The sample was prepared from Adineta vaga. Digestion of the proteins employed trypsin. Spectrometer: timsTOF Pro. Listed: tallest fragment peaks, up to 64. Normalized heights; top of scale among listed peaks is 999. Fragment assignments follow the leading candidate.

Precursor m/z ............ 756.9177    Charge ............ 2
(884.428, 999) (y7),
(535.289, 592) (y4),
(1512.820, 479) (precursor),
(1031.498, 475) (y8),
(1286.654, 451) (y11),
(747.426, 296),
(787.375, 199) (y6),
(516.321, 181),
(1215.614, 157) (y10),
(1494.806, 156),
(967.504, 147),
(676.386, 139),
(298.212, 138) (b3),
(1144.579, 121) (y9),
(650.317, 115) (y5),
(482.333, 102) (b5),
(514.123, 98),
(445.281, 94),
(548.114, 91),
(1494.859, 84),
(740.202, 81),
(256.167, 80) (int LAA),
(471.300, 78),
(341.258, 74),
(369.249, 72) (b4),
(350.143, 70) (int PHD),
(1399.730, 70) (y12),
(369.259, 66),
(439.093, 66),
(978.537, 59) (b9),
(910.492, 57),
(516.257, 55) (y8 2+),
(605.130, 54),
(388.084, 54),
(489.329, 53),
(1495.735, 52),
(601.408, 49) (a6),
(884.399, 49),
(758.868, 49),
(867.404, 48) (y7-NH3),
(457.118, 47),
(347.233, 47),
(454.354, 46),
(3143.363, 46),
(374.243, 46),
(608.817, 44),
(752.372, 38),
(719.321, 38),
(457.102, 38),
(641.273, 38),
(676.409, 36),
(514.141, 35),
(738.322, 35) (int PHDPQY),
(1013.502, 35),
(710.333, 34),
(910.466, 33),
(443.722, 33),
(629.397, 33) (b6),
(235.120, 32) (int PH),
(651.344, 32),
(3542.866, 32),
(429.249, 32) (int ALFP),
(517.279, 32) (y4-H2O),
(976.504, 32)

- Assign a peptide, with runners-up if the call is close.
  LLAALFPHDPQYK, firm, 99%

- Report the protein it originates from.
  Brix domain-containing protein (EDS130_LOCUS22388, A0A814CA74, Adineta ricciae), residues 247 to 259 (other genes whose proteins hold it: 2).

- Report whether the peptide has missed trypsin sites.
  No, none.

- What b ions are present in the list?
  b3, b4, b5, b6 and b9.

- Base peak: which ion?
  The signal at m/z 884.428 corresponds to y7, namely the last 7 residues (PHDPQYK), charge 1+.